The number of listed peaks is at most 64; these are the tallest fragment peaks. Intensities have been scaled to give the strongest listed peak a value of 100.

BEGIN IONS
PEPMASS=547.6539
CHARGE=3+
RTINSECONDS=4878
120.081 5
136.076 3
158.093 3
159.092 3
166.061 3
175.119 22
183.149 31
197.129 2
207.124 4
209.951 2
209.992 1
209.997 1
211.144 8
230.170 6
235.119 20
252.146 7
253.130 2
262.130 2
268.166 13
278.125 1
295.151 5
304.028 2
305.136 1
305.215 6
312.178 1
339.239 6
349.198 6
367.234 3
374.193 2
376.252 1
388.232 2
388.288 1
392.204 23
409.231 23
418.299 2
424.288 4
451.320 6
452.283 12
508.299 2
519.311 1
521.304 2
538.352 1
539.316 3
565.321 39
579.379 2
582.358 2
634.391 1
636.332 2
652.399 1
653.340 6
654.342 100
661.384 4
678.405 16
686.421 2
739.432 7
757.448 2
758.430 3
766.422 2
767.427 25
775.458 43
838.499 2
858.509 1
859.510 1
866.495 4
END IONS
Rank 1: [TMTpro]-FSDLVPIGVPHR
Confidence in the match: 99%
Mass error: +1.7 ppm
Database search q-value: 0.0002
Marked peaks:
- y1, 175.119
- y2, 312.178
- y3, 409.231
- y4, 508.299
- y5, 565.321
- y6, 678.405
- y7, 775.458
- y7^2, 388.232
- b1, 452.283
- b2, 539.316
- b3, 654.342
- b4, 767.427
- b5, 866.495
- y1-NH3, 158.093
- y2-NH3, 295.151
- y3-NH3, 392.204
- y6-NH3, 661.384
- y7-NH3, 758.430
- b2-H2O, 521.304
- b3-H2O, 636.332
- a1, 424.288
- a4, 739.432
- a5, 838.499
- internal PI-CO, 183.149
- internal VP, 197.129
- internal PH-CO, 207.124
- internal PI, 211.144
- internal PH, 235.119
- internal PIG, 268.166
- internal VPIG, 367.234
- imm(F), 120.081
- tag ion, 305.215

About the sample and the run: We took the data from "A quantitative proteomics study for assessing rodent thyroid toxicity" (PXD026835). Taxonomy: Rattus norvegicus. Experimental condition: strain: Wistar (RjHan:WI), male; material: liver; fraction: 1. Enzymatic digestion was performed using trypsin. Note that the data were acquired on Q Exactive HF with HCD fragmentation.